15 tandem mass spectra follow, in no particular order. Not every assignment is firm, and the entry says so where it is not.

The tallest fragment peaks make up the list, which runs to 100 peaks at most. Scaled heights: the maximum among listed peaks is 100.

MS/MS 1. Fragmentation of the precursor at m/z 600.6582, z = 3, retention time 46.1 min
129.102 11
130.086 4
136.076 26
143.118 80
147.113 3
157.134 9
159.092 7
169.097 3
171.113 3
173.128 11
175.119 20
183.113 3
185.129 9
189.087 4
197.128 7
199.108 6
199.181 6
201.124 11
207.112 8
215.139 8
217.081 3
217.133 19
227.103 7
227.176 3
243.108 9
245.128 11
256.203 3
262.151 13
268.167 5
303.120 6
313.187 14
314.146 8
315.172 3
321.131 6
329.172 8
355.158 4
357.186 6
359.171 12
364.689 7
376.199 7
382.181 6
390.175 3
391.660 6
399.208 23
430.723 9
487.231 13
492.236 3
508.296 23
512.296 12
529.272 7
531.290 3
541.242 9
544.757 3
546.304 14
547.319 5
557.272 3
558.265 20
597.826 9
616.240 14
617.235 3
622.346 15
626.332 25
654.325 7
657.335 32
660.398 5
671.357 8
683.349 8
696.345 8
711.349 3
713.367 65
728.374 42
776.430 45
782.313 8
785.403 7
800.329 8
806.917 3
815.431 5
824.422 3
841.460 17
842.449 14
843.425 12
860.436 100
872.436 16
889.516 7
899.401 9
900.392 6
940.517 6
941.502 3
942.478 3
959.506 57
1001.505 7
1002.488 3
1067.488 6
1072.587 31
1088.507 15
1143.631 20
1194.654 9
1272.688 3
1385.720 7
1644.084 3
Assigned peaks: [(175.12, "y1"), (262.15, "y2"), (399.21, "y3"), (512.30, "y4"), (626.33, "y5"), (713.37, "y6"), (357.19, "y6++"), (860.44, "y7"), (430.72, "y7++"), (959.51, "y8"), (1072.59, "y9"), (1143.63, "y10"), (1385.72, "y12"), (815.43, "y14++"), (171.11, "b1"), (268.17, "b2"), (529.27, "b4"), (657.34, "b5"), (728.37, "b6"), (841.46, "b7"), (940.52, "b8"), (245.13, "y2-NH3"), (382.18, "y3-NH3"), (696.35, "y6-NH3"), (843.43, "y7-NH3"), (941.50, "y8-H2O"), (942.48, "y8-NH3"), (806.92, "y14-NH3++"), (711.35, "b6-NH3"), (824.42, "b7-NH3"), (143.12, "a1"), (157.13, "internal-AL-CO"), (185.13, "internal-AL"), (243.11, "internal-NQ"), (313.19, "internal-QAL"), (314.15, "internal-NQA"), (359.17, "internal-PFN"), (390.18, "internal-FNQ"), (487.23, "internal-PFNQ"), (558.27, "internal-PFNQA")]
Interpretation: [Carbamidomethyl]-IPFNQALVFSNLHSR
Certainty: fairly confident
Species: Homo sapiens

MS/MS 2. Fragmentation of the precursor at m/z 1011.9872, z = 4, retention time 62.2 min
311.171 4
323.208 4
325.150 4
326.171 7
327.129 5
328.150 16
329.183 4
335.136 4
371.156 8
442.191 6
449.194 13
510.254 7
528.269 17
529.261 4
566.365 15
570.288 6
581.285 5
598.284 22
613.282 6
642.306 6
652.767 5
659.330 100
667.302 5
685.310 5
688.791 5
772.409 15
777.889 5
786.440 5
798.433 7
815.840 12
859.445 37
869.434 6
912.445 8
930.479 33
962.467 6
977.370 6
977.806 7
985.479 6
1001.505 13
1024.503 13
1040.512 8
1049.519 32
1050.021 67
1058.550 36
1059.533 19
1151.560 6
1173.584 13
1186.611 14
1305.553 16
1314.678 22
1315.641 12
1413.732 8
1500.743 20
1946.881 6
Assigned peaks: [(449.19, "y4"), (659.33, "y6"), (772.41, "y7"), (859.45, "y8"), (930.48, "y9"), (1001.51, "y10"), (1058.55, "y11"), (1186.61, "y12"), (1314.68, "y13"), (1413.73, "y14"), (1500.74, "y15"), (1049.52, "y22++"), (528.27, "b5"), (642.31, "y6-NH3"), (1040.51, "y11-H2O"), (510.25, "b5-H2O"), (328.15, "internal-TPE"), (329.18, "internal-GSAL"), (371.16, "internal-PGSE"), (442.19, "internal-PGSEA"), (1050.02, "y22++ isotope")]
Interpretation: VTPETPC[Carbamidomethyl]ENEFAEGSALLPGSEAGVSVQQGAASLPLGGC[Carbamidomethyl]R isolated at M+2
Certainty: leaning
Competing matches: VTPETPC[Carbamidomethyl]EN[Deamidated]EFAEGSALLPGSEAGVSVQQGAASLPLGGC[Carbamidomethyl]R isolated at M+1 (doubtful)
A deamidated peptide is hard to tell from a heavier isotope of the unmodified one.
Species: Homo sapiens

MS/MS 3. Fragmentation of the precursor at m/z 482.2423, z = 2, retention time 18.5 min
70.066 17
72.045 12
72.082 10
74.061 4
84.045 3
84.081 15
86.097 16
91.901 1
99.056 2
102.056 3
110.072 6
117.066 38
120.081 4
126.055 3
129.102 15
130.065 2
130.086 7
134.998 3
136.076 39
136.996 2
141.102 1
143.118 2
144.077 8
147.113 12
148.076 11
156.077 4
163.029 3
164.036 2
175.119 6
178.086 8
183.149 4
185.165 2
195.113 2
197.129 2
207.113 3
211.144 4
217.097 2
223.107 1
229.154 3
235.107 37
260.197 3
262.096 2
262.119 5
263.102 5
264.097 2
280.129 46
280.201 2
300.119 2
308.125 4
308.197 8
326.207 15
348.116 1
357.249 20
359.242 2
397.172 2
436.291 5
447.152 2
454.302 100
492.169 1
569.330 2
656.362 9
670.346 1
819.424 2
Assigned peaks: [(147.11, "y1"), (260.20, "y2"), (357.25, "y3"), (454.30, "y4"), (569.33, "y5"), (656.36, "y6"), (819.42, "y7"), (308.13, "b2"), (129.10, "y1-H2O"), (130.09, "y1-NH3"), (436.29, "y4-H2O"), (492.17, "b4-H2O"), (117.07, "a1"), (280.13, "a2"), (183.15, "internal-PL-CO"), (195.11, "internal-PP"), (211.14, "internal-PL"), (300.12, "internal-SDP"), (308.20, "internal-PPL"), (397.17, "internal-SDPP"), (70.07, "Imm-P"), (84.08, "Imm-K-NH3"), (86.10, "Imm-L/I"), (136.08, "Imm-Y")]
Interpretation: [Carbamidomethyl]-SYSDPPLK
Certainty: fairly confident
Species: Homo sapiens

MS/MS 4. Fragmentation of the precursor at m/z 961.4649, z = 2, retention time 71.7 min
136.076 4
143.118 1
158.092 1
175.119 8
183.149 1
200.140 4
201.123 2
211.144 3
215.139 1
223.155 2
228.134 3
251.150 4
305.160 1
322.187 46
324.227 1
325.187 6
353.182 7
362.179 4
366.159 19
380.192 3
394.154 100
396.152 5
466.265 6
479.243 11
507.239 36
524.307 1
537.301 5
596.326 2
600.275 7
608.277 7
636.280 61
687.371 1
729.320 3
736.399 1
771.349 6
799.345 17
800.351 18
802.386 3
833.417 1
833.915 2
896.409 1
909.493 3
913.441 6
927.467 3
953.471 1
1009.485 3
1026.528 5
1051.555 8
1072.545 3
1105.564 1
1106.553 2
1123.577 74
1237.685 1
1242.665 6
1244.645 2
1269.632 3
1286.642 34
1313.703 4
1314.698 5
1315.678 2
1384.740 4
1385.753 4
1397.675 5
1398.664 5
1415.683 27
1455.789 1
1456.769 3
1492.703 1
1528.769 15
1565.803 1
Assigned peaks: [(175.12, "y1"), (322.19, "y2"), (600.28, "y4"), (729.32, "y5"), (800.35, "y6"), (913.44, "y7"), (1026.53, "y8"), (1123.58, "y9"), (1286.64, "y10"), (1415.68, "y11"), (1528.77, "y12"), (833.42, "y13++"), (394.15, "b3"), (507.24, "b4"), (636.28, "b5"), (799.35, "b6"), (1009.49, "b8"), (158.09, "y1-NH3"), (305.16, "y2-NH3"), (1105.56, "y9-H2O"), (1106.55, "y9-NH3"), (1397.68, "y11-H2O"), (1398.66, "y11-NH3"), (366.16, "a3"), (479.24, "a4"), (771.35, "a6"), (183.15, "internal-PL-CO"), (211.14, "internal-PL"), (223.16, "internal-IH-CO"), (251.15, "internal-IH"), (324.23, "internal-PLL"), (362.18, "internal-HLE-H2O"), (380.19, "internal-HLE"), (524.31, "internal-PLLAE"), (687.37, "internal-PLLAEY"), (136.08, "Imm-Y"), (833.92, "y13++ isotope")]
Interpretation: C[Pyro-carbamidomethyl]IHLEYPLLAEYDFR
Certainty: leaning

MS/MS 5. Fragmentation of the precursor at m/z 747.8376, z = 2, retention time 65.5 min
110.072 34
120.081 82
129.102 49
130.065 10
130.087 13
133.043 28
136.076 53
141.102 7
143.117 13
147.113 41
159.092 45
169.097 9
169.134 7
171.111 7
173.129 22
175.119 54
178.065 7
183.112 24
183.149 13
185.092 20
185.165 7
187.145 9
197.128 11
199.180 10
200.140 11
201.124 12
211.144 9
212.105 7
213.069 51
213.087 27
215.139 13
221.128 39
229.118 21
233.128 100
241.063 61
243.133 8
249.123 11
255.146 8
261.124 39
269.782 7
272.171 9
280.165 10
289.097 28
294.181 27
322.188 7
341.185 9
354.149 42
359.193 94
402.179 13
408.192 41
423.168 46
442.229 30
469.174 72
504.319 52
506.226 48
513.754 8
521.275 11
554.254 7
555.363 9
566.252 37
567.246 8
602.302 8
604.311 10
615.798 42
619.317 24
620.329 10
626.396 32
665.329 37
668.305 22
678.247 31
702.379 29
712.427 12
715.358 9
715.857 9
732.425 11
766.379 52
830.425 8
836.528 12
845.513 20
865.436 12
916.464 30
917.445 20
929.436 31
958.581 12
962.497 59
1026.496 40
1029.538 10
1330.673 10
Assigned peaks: [(147.11, "y1"), (359.19, "y3"), (506.23, "y4"), (619.32, "y5"), (766.38, "y6"), (929.44, "y7"), (1026.50, "y8"), (513.75, "y8++"), (241.06, "b2"), (354.15, "b3"), (469.17, "b4"), (129.10, "y1-H2O"), (130.09, "y1-NH3"), (341.19, "y3-H2O"), (442.23, "y4-CH4SO"), (702.38, "y6-CH4SO"), (962.50, "y8-CH4SO"), (213.07, "a2"), (408.19, "internal-PYF"), (521.28, "internal-PYFI"), (120.08, "Imm-F"), (136.08, "Imm-Y")]
Interpretation: C[Pyro-carbamidomethyl]PLDPYFIM[Oxidation]PDK
Certainty: leaning

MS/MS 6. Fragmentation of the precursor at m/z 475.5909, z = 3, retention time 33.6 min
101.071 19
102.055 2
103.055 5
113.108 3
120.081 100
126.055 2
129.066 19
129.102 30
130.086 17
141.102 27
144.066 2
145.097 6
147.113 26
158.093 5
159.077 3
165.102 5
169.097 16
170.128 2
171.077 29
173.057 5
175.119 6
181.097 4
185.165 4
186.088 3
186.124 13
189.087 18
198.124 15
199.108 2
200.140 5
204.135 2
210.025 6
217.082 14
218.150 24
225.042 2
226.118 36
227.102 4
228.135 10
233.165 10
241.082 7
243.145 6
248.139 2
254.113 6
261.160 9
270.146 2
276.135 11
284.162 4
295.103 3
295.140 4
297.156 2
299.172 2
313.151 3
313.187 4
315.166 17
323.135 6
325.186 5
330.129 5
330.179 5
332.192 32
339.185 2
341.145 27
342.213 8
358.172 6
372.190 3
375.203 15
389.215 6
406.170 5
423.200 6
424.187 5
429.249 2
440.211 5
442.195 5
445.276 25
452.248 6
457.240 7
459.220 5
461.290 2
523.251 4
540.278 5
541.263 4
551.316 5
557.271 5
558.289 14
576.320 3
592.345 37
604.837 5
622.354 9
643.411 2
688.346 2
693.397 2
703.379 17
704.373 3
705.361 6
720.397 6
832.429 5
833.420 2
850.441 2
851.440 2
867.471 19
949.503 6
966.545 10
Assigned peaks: [(147.11, "y1"), (218.15, "y2"), (332.19, "y3"), (445.28, "y4"), (592.35, "y5"), (720.40, "y6"), (867.47, "y7"), (966.55, "y8"), (604.84, "y10++"), (217.08, "b2"), (459.22, "b4"), (558.29, "b5"), (705.36, "b6"), (833.42, "b7"), (129.10, "y1-H2O"), (130.09, "y1-NH3"), (200.14, "y2-H2O"), (315.17, "y3-NH3"), (703.38, "y6-NH3"), (850.44, "y7-NH3"), (949.50, "y8-NH3"), (442.20, "b4-NH3"), (540.28, "b5-H2O"), (541.26, "b5-NH3"), (189.09, "a2"), (158.09, "internal-NA-CO"), (173.06, "internal-DG"), (186.09, "internal-NA"), (228.14, "internal-LN"), (233.17, "internal-FL-CO"), (243.15, "internal-GK[Carbamidomethyl]"), (248.14, "internal-FQ-CO"), (261.16, "internal-FL"), (276.14, "internal-FQ"), (299.17, "internal-LNA"), (342.21, "internal-GK[Carbamidomethyl]V"), (358.17, "internal-DGK[Carbamidomethyl]"), (375.20, "internal-VFQ"), (389.22, "internal-QFL"), (423.20, "internal-FQF"), (457.24, "internal-DGK[Carbamidomethyl]V"), (101.07, "Imm-Q"), (120.08, "Imm-F"), (851.44, "y7-NH3 isotope")]
Interpretation: TDGK[Carbamidomethyl]VFQFLNAK
Certainty: tentative
Competing matches: [Carbamidomethyl]-TDGKVFQFLNAK (doubtful)
The peaks do not settle the modification site.

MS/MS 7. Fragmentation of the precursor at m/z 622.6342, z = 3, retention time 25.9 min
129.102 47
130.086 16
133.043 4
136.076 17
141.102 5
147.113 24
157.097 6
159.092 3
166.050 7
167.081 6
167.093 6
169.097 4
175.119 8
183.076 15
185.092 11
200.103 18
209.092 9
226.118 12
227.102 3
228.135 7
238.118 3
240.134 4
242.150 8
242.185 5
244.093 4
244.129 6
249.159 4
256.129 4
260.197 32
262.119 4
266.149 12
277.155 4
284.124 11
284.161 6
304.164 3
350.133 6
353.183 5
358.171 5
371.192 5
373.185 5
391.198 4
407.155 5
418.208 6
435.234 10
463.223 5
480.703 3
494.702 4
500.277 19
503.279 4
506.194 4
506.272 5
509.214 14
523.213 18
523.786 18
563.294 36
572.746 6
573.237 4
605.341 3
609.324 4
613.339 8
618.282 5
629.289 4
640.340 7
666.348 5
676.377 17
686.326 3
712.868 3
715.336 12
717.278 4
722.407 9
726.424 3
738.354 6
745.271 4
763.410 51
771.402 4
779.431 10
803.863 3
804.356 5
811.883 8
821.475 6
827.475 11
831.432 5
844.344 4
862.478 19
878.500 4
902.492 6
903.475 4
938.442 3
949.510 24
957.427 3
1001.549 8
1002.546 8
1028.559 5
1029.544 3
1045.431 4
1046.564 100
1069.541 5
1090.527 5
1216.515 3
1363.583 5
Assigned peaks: [(147.11, "y1"), (260.20, "y2"), (609.32, "y5"), (722.41, "y6"), (821.48, "y7"), (738.35, "y12++"), (811.88, "y13++"), (244.13, "b2"), (391.20, "b3"), (523.21, "b8++"), (572.75, "b9++"), (629.29, "b10++"), (803.86, "b13++"), (129.10, "y1-H2O"), (130.09, "y1-NH3"), (242.19, "y2-H2O"), (226.12, "b2-H2O"), (227.10, "b2-NH3"), (373.19, "b3-H2O"), (133.04, "Imm-C(cam)"), (136.08, "Imm-Y")]
Interpretation: DKFNEC[Carbamidomethyl]GH[Carbamidomethyl]VLYADIK
Certainty: tentative
Competing matches: DKFNE[Carbamidomethyl]C[Carbamidomethyl]GHVLYADIK (doubtful)
The peaks do not settle the modification site.

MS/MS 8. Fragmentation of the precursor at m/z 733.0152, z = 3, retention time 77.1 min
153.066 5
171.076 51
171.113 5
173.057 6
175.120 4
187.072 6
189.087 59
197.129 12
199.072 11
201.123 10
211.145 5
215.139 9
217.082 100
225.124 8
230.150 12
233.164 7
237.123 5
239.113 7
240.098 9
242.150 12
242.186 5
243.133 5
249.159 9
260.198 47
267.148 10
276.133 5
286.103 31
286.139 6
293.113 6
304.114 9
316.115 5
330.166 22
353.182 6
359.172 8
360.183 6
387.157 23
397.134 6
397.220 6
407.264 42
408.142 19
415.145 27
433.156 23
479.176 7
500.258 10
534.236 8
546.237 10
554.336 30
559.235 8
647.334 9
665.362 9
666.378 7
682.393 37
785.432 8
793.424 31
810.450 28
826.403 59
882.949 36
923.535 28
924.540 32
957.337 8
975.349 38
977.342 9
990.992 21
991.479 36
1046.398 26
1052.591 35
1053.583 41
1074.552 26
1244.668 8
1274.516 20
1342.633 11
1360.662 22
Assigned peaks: [(260.20, "y2"), (407.26, "y3"), (554.34, "y4"), (682.39, "y5"), (810.45, "y6"), (923.54, "y7"), (1052.59, "y8"), (826.40, "y13++"), (882.95, "y14++"), (990.99, "y16++"), (217.08, "b2"), (304.11, "b3"), (433.16, "b4"), (546.24, "b5"), (975.35, "b8"), (1046.40, "b9"), (1274.52, "b11"), (242.19, "y2-H2O"), (665.36, "y5-NH3"), (793.42, "y6-NH3"), (397.22, "y6-NH3++"), (199.07, "b2-H2O"), (286.10, "b3-H2O"), (415.15, "b4-H2O"), (957.34, "b8-H2O"), (189.09, "a2"), (171.11, "internal-AV"), (187.07, "internal-DA"), (215.14, "internal-EI-CO"), (225.12, "internal-EI-H2O"), (242.15, "internal-LQ"), (243.13, "internal-EI"), (276.13, "internal-QF"), (286.14, "internal-DAV"), (330.17, "internal-SEI"), (924.54, "y7 isotope")]
Interpretation: TDSEIYEDAVELQQFFIK with a sodium ion in place of a proton (+21.982 Da) (unlocalised)
Certainty: fairly confident
Species: Homo sapiens

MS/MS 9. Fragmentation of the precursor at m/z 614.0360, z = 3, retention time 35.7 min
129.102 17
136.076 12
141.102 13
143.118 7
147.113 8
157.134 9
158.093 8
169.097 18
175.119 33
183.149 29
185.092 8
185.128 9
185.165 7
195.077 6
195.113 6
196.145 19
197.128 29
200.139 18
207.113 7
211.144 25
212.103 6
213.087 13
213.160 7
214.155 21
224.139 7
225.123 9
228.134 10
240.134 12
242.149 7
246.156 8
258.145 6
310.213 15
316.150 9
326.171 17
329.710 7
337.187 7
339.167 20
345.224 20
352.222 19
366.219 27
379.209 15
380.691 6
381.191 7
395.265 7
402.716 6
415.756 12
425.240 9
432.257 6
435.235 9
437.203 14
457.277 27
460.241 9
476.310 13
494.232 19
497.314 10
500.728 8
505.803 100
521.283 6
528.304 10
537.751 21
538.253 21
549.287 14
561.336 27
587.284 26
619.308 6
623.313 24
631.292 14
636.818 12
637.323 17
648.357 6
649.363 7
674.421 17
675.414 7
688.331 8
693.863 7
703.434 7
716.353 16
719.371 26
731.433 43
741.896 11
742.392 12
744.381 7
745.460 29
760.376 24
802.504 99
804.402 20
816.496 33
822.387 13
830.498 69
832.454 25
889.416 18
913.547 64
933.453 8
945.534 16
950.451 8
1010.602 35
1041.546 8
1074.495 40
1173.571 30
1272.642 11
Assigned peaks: [(175.12, "y1"), (246.16, "y2"), (561.34, "y5"), (674.42, "y6"), (745.46, "y7"), (816.50, "y8"), (913.55, "y9"), (457.28, "y9++"), (1010.60, "y10"), (505.80, "y10++"), (228.13, "b2"), (497.31, "b4"), (731.43, "b6"), (366.22, "b6++"), (830.50, "b7"), (415.76, "b7++"), (158.09, "y1-NH3"), (200.14, "a2"), (703.43, "a6"), (802.50, "a7"), (240.13, "internal-PAA"), (337.19, "internal-PPAA")]
Interpretation: [Carbamidomethyl]-GLLRPHVPPAAITTLAR
Certainty: leaning

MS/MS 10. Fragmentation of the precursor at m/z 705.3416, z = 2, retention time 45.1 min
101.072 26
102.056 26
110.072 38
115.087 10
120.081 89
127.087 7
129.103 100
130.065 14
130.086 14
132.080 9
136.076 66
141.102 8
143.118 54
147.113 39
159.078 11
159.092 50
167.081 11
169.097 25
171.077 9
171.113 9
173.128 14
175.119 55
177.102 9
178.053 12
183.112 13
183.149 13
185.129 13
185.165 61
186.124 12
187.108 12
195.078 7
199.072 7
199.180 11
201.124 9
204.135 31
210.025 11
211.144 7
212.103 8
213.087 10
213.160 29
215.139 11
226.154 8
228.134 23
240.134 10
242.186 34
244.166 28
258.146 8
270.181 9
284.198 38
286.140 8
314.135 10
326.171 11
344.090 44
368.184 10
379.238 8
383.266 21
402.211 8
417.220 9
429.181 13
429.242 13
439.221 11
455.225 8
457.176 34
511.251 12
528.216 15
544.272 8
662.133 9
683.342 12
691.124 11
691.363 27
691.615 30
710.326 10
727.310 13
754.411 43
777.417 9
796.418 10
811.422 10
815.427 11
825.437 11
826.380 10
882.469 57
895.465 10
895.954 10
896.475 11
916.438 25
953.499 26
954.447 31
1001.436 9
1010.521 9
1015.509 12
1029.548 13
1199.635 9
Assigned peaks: [(147.11, "y1"), (244.17, "y2"), (429.24, "y4"), (544.27, "y5"), (754.41, "y7"), (825.44, "y8"), (882.47, "y9"), (953.50, "y10"), (344.09, "b3"), (457.18, "b4"), (528.22, "b5"), (129.10, "y1-H2O"), (130.09, "y1-NH3"), (226.15, "y2-H2O"), (429.18, "a4"), (102.06, "Imm-E")]
Interpretation: C[Pyro-carbamidomethyl]EALAGAPLDNAPK
Certainty: leaning

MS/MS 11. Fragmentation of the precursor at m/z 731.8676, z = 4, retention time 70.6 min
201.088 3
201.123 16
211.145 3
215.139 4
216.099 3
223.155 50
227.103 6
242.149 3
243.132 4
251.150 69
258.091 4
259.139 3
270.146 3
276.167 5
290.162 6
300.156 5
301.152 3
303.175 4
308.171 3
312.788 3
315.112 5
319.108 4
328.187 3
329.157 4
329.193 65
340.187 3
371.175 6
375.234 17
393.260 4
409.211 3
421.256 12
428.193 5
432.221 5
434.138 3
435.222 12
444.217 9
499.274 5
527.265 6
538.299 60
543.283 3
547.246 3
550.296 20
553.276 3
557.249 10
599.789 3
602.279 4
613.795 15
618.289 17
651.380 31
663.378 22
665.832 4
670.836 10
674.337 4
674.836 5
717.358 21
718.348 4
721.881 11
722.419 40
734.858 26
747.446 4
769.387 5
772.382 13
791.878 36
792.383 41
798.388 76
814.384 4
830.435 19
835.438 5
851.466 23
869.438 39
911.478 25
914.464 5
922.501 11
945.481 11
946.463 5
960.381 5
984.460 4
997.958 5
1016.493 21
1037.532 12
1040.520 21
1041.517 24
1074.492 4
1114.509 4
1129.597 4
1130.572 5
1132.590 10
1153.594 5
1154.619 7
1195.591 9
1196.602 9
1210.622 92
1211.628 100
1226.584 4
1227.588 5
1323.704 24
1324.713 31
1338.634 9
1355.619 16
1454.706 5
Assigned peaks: [(276.17, "y2"), (375.23, "y3"), (538.30, "y4"), (651.38, "y5"), (722.42, "y6"), (851.47, "y7"), (922.50, "y8"), (1037.53, "y9"), (1195.59, "y11"), (1355.62, "y12"), (1454.71, "y13"), (201.12, "b2"), (830.44, "b8"), (259.14, "y2-NH3"), (270.15, "b3-H2O"), (911.48, "b9-H2O"), (301.15, "internal-SVN"), (315.11, "internal-GPC[Carbamidomethyl]"), (319.11, "internal-C[Carbamidomethyl]GT"), (328.19, "internal-LDV"), (371.18, "internal-PC[Carbamidomethyl]L"), (428.19, "internal-LGPC[Carbamidomethyl]"), (434.14, "internal-C[Carbamidomethyl]GTD"), (1196.60, "y11 isotope")]
Interpretation: SLSVNTLDVLGPC[Carbamidomethyl]LVC[Carbamidomethyl]GTDAEAIYVTR isolated at M+1
Certainty: fairly confident
Competing matches: SLSVN[Deamidated]TLDVLGPC[Carbamidomethyl]LVC[Carbamidomethyl]GTDAEAIYVTR (doubtful)
A deamidated peptide is hard to tell from a heavier isotope of the unmodified one.
Species: Homo sapiens

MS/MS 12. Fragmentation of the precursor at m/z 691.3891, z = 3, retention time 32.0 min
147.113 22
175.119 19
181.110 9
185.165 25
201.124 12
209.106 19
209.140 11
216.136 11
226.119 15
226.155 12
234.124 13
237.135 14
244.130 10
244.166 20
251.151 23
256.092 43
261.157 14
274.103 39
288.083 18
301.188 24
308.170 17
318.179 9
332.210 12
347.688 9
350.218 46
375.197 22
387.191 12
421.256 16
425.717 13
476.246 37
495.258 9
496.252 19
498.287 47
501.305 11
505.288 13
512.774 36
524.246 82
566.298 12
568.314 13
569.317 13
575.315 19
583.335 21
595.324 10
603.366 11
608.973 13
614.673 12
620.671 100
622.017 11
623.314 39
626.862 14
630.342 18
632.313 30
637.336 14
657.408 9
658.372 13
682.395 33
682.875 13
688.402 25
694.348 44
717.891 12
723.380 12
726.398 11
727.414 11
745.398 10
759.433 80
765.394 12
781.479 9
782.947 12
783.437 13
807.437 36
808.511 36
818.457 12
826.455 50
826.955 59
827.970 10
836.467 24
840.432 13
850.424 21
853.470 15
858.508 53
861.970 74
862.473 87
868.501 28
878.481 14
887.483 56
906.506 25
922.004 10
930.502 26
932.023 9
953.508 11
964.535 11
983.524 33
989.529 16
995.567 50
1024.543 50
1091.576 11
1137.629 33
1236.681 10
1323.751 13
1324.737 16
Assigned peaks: -
Interpretation: unidentified

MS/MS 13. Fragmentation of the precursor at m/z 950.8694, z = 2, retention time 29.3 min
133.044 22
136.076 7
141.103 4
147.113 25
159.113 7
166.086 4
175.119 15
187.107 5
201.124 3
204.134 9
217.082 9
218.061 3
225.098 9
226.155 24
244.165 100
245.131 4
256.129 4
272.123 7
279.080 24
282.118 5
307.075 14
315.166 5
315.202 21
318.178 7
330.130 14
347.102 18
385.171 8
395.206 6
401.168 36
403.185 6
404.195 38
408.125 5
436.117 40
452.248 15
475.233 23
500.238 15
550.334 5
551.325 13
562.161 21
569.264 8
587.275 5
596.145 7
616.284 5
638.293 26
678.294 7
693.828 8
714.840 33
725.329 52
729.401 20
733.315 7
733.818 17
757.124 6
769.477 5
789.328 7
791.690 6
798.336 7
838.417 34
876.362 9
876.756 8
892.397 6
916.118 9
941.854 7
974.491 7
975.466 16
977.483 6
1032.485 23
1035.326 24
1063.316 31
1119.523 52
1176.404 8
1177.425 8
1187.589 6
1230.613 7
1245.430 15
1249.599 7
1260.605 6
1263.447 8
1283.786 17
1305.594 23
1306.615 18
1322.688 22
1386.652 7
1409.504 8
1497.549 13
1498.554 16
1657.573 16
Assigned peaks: [(147.11, "y1"), (244.17, "y2"), (404.20, "y3"), (475.23, "y4"), (638.29, "y5"), (725.33, "y6"), (838.42, "y7"), (975.47, "y8"), (1032.49, "y9"), (1119.52, "y10"), (1305.59, "y12"), (733.32, "y13++"), (307.08, "b2"), (436.12, "b3"), (596.15, "b4"), (1063.32, "b9"), (1176.40, "b10"), (1263.45, "b11"), (1497.55, "b13"), (1657.57, "b14"), (226.16, "y2-H2O"), (616.28, "y11-NH3++"), (789.33, "y14-NH3++"), (1245.43, "b11-H2O"), (279.08, "a2"), (408.13, "a3"), (1035.33, "a9"), (941.85, "parent-H2O++"), (201.12, "internal-LS"), (217.08, "internal-ES"), (218.06, "internal-C[Carbamidomethyl]G"), (282.12, "internal-SGH"), (347.10, "internal-EC[Carbamidomethyl]G"), (395.21, "internal-SGHL"), (133.04, "Imm-C(cam)"), (136.08, "Imm-Y"), (1498.55, "b13 isotope")]
Interpretation: C[Pyro-carbamidomethyl]YEC[Carbamidomethyl]GESGHLSYAC[Carbamidomethyl]PK
Certainty: leaning

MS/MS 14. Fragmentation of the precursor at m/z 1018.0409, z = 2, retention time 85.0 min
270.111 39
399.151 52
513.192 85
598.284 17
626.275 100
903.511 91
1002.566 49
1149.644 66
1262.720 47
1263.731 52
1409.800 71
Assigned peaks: [(903.51, "y8"), (1002.57, "y9"), (1149.64, "y10"), (1262.72, "y11"), (1409.80, "y12"), (270.11, "b2"), (399.15, "b3"), (513.19, "b4"), (626.28, "b5"), (598.28, "a5"), (1263.73, "y11 isotope")]
Interpretation: [Carbamidomethyl]-PDENIFLFVPNLIGYAR
Certainty: leaning
Competing matches: PD[Carbamidomethyl]ENIFLFVPNLIGYAR (doubtful)
The peaks do not settle the modification site.

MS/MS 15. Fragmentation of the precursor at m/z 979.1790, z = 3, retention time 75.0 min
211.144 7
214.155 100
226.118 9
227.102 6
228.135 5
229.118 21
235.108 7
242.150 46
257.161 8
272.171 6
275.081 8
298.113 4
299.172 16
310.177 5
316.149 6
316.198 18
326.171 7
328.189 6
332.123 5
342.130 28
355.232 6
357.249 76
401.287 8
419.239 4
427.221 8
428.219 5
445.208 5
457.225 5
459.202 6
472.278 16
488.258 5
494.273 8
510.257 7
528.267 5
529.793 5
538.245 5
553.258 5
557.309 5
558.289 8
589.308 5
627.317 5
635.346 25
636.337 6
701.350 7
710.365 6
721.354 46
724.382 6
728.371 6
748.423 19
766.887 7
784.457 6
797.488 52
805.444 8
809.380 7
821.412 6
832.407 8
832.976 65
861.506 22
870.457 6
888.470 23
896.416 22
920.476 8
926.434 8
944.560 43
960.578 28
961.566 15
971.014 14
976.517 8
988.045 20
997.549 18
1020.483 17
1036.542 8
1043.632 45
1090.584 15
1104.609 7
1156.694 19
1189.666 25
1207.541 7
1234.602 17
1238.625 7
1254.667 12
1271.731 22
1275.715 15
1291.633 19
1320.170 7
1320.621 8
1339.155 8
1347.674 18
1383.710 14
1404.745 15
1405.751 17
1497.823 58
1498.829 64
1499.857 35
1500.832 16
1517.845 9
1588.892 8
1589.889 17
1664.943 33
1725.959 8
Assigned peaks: [(357.25, "y3"), (472.28, "y4"), (635.35, "y5"), (748.42, "y6"), (861.51, "y7"), (960.58, "y8"), (1275.72, "y11"), (1404.75, "y12"), (1517.85, "y13"), (1588.89, "y14"), (1725.96, "y15"), (1347.67, "y23++"), (242.15, "b2"), (355.23, "b3"), (832.41, "b7"), (1499.86, "y13-H2O"), (1500.83, "y13-NH3"), (1339.16, "y23-NH3++"), (214.16, "a2"), (316.15, "internal-LDS"), (326.17, "internal-DPI"), (1405.75, "y12 isotope")]
Interpretation: [Carbamidomethyl]-ALLDSQFSYQHAIEESVVLIYDPIK
Certainty: leaning

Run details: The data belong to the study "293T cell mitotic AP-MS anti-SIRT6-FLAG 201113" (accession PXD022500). Organism of origin: Homo sapiens. Sample details: strain: HEK293T; material: cells; treatment: paclitaxel (mitotic arrest); time: mitosis; medium: DMEM with 10% fetal bovine serum; extract: anti-FLAG immunoprecipitation, in-gel digest. Digestion was done with trypsin. Acquired on Q Exactive HF with HCD.